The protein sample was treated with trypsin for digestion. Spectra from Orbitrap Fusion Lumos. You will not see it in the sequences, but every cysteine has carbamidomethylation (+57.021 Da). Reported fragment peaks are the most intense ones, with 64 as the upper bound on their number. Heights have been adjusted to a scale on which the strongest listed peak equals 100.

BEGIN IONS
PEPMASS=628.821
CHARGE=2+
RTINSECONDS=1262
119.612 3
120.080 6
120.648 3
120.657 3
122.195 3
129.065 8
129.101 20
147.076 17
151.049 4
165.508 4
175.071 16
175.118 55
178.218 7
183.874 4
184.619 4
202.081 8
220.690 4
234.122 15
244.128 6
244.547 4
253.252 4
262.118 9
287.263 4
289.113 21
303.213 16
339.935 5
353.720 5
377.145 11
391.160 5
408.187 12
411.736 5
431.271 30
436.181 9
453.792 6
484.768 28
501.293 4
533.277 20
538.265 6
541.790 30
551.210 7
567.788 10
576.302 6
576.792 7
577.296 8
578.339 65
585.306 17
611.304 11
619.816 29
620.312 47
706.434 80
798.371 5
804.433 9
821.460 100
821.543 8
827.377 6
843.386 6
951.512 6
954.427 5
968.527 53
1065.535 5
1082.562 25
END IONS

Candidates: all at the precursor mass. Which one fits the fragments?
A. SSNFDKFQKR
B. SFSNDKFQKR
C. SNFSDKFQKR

It is A, SSNFDKFQKR. b and y ions matched in the spectrum: 17 for A, 11 for B and 12 for C.

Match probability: 0.99
Peak labels:
y1+	175.118
y2+	303.213
y3+	431.271
y4+	578.339
y5+	706.434
y5++	353.720
y6+	821.460
y7+	968.527
y7++	484.768
y8+	1082.562
y8++	541.790
y9++	585.306
b2+	175.071
b3+	289.113
b4+	436.181
b5+	551.210
b8+	954.427
y6-NH3+	804.433
y8-NH3+	1065.535
y8-NH3++	533.277
y9-H2O++	576.302
y9-NH3++	576.792
a2+	147.076
a4+	408.187
p-H2O++	619.816
p-NH3++	620.312
SN internal	202.081
NF-CO internal	234.122
DK internal	244.128
NF internal	262.118
NFD internal	377.145
FDKF internal	538.265
Imm-F	120.080
y9-NH3++ isotope	577.296